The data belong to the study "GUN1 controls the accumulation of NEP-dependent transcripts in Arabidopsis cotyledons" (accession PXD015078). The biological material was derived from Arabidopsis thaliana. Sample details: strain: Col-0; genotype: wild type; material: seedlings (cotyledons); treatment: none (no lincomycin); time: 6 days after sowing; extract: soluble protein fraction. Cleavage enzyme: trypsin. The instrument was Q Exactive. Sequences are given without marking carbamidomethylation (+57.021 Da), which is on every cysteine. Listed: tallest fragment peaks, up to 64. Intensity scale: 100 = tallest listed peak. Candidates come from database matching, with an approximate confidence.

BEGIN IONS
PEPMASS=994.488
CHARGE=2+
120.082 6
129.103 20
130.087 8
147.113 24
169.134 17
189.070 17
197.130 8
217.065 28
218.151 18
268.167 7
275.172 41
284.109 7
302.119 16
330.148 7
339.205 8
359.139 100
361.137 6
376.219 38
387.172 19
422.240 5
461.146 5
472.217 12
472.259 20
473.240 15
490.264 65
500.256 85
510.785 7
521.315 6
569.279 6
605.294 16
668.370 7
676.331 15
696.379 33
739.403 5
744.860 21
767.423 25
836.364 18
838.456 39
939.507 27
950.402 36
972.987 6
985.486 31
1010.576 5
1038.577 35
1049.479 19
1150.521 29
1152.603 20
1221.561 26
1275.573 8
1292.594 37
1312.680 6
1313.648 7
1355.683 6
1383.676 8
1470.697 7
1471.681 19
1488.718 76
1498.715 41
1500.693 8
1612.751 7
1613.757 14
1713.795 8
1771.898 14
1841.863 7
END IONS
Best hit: M[+15.9949]S[-18.0106]LGLPVAATVNCADNTGAK (0.90)
Elemental formula: C82H138N24O29S2 | Calculated mass: 1986.9503 Da | Share of listed intensity explained: 84% | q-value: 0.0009 | Neutral mass: 1986.961 Da
Fragment assignments:
mz,ion
500.256,b(5)
1488.718,y(15)
490.264,y(5)
1498.715,b(15)
275.172,y(3)
838.456,b(9)
376.219,y(4)
1292.594,y(13)
950.402,y(9)
1038.577,b(11)
696.379,b(7)
985.486,parent-18^2
1150.521,y(11)
217.065,b(2)
939.507,b(10)
1221.561,y(12)
767.423,b(8)
147.113,y(1)
744.860,y(15)^2
472.259,y(5)-18
129.103,y(1)-18
1152.603,b(12)
1471.681,y(15)-17
387.172,b(4)
1049.479,y(10)
836.364,y(8)
218.151,y(2)
169.134,int. PV-28
189.070,a(2)
605.294,y(6)
473.240,y(5)-17
676.331,y(7)
1771.898,y(18)
1613.757,b(16) iso1
1383.676,b(14)
339.205,int. PVAA
130.087,y(1)-17
1275.573,y(13)-17
197.130,int. PV
1713.795,b(17)
268.167,int. GLP
1612.751,b(16)
1841.863,b(19)
330.148,b(3)
1470.697,y(15)-18
1355.683,a(14)
1010.576,a(11)
461.146,int. NCAD